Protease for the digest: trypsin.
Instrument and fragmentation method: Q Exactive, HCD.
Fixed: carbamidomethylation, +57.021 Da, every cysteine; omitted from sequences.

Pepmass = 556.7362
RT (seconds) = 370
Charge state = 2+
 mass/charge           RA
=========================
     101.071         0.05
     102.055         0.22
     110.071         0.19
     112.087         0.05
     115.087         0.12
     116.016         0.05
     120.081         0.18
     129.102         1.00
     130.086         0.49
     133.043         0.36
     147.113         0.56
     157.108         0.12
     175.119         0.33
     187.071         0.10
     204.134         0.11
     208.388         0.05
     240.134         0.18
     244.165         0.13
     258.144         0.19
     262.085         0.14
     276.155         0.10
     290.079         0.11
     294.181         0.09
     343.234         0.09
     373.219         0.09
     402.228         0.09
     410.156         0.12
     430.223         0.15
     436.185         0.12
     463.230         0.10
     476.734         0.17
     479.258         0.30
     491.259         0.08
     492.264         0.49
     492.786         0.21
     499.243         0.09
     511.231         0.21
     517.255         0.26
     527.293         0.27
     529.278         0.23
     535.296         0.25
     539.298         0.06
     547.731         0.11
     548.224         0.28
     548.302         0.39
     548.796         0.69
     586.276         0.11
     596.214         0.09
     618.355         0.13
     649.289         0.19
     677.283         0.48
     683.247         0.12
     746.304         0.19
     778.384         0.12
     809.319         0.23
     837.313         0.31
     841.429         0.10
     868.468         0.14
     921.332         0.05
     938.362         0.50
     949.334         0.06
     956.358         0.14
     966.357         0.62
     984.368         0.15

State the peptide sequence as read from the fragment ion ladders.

Precursor (2+) at m/z 556.7362: neutral mass 1111.458 Da.

We read the y series from the C-terminus, starting from water plus a proton (19.018):
y1 147.113: +128.095 = K
y2 276.155: +129.042 = E
y3 436.185: +160.030 = C(+57.02)
y4 596.214: +160.029 = C(+57.02)
y5 683.247: +87.033 = S
y7 956.358: +273.111 = a gap that could be C(+57.02) + L/I, or S + W
Remaining mass between the last y ion and MH+: 156.11 = R

Starting from a proton (1.007), the b series reads from the N-terminus:
b(n) 430.223: +429.216 = an unassigned stretch
b(n) 517.255: +87.032 = S
b(n) 677.283: +160.028 = C(+57.02)
b(n) 837.313: +160.030 = C(+57.02)
b(n) 966.357: +129.044 = E
From the last b ion to the whole peptide (MH+ - H2O): 128.10 = K

These steps get as far as R<273.111>SCCEK, leaving the gaps open.

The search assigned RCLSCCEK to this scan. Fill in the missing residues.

- C[Carbamidomethyl]L: calculated 273.115, observed 273.111
Peptide mass: 1111.457 Da (calculated).

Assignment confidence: 99%
Assigned peaks: 129.10: y1-H2O, 966.36: b7, 147.11: y1, 938.36: a7, 130.09: y1-NH3, 677.28: b5, 133.04: imm. C(cam), 837.31: b6, 548.22: parent-NH3 2+, 517.26: b4, 809.32: a6, 102.06: imm. E, 649.29: a5, 258.14: y2-H2O, 430.22: b3, 956.36: y7, 436.19: y3, 683.25: y5, 410.16: b6-H2O 2+, 547.73: parent-H2O 2+, 276.16: y2, 596.21: y4, 499.24: b4-H2O, 402.23: a3, 949.33: b7-NH3, 112.09: imm. R-NH3